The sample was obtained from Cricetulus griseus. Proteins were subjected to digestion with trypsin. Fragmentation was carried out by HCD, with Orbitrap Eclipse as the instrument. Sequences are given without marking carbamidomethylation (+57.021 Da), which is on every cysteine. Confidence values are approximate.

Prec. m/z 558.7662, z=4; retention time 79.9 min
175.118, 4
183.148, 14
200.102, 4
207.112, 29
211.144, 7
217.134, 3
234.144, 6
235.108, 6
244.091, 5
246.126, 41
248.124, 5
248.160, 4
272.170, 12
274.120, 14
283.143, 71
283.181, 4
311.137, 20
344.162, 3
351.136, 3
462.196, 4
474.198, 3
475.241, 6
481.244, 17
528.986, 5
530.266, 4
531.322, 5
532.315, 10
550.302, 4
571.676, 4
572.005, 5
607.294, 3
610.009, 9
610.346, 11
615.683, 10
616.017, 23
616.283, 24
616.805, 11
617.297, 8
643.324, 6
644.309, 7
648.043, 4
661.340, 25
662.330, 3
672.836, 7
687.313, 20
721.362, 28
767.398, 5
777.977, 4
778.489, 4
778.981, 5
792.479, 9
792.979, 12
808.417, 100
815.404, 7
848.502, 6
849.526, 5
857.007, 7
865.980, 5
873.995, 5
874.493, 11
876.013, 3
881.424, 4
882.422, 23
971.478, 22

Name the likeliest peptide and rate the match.
[Gln->pyro-Glu]-QAQYLGM[Oxidation]PIDGPFKPDHYR 0.99

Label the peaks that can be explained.
175.118 is y_1+, 475.241 is y_3+, 687.313 is y_5+, 344.162 is y_5++, 815.404 is y_6+, 530.266 is y_8++, 672.836 is y_11++, 721.362 is y_12++, 481.244 is y_12+++, 311.137 is b_3+, 474.198 is b_4+, 644.309 is b_6+, 607.294 is y_10-H2O++, 283.143 is a_3+